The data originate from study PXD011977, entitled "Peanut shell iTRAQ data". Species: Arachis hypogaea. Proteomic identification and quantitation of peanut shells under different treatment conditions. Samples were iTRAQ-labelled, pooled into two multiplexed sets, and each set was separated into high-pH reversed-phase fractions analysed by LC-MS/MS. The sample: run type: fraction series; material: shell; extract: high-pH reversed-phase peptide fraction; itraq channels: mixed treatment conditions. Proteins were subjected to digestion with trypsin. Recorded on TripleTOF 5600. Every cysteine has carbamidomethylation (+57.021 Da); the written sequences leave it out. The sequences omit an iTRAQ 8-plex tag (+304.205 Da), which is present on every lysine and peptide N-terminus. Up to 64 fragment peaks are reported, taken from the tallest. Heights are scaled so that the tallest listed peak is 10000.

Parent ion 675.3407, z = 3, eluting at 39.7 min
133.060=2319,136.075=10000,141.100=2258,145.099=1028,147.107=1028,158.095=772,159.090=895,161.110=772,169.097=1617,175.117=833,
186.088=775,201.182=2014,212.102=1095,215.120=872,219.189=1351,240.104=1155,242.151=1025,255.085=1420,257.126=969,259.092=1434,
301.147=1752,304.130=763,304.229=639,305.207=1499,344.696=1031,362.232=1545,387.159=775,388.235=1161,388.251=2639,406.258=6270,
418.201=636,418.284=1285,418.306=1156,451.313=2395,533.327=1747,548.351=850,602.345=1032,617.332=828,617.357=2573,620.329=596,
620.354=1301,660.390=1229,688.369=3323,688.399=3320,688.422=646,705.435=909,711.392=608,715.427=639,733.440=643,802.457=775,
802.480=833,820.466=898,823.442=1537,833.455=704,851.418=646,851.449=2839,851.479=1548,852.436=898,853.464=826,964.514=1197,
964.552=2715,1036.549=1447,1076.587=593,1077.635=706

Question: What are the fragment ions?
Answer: 133.060 = y1, 301.147 = y3, 406.258 = b1, 617.357 = b3, 688.399 = b4, 851.449 = b5, 964.552 = b6, 1077.635 = b7, 186.088 = y2-H2O, 833.455 = b5-H2O, 136.075 = Y immonium

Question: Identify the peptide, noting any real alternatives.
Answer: TPNAYILQQFENPAN
Reliability: 0.99

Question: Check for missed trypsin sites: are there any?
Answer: None present.

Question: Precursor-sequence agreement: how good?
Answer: Against the calculated m/z of 675.3512, the error is -15.5 ppm.

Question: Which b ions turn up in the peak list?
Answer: b1, b3, b4, b5, b6 and b7.